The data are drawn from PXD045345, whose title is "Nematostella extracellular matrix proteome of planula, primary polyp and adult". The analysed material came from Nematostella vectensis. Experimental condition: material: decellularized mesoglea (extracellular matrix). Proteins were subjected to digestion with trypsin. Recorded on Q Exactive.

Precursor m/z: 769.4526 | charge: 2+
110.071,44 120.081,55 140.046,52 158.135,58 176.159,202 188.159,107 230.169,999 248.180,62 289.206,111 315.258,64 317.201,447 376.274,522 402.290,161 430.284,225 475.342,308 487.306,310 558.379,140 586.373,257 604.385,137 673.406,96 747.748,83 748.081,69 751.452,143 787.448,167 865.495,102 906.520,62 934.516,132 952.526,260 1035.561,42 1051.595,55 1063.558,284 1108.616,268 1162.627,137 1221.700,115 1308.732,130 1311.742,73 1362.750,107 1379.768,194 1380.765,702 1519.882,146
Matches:
  (tmt)-SIGVSNFEVK(tmt): very high
Mods: a TMT 6/10/11-plex tag on the N-terminus and a TMT 6/10/11-plex tag on K10 | Chemical formula: C64[13C]8H118N14[15N]2O20 | Monoisotopic mass: 1536.8917 Da | Precursor error: -0.7 ppm | Share of listed intensity explained: 73% | Bonds covered: 9 of 9 | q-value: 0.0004 | Protein: NADP-dependent oxidoreductase domain-containing protein (NEMVEDRAFT_v1g70665, A7RPK2) | Location: 17-26 | Taxon: Nematostella vectensis | Measured neutral mass: 1536.891 Da | Stretches of unproven order: none
Annotated peaks: imm. F (120.081), cleaved tag (230.169), a1+ (289.206), b1+ (317.201), y1+ (376.274), a2+ (402.290), b2+ (430.284), y2+ (475.342), b3+ (487.306), a4+ (558.379), b4+ (586.373), y3+ (604.385), b5+ (673.406), y4+ (751.452), b6+ (787.448), y5+ (865.495), a7+ (906.520), b7+ (934.516), y6+ (952.526), a8+ (1035.561), y7+ (1051.595), b8+ (1063.558), y8+ (1108.616), b9+ (1162.627), y9+ (1221.700)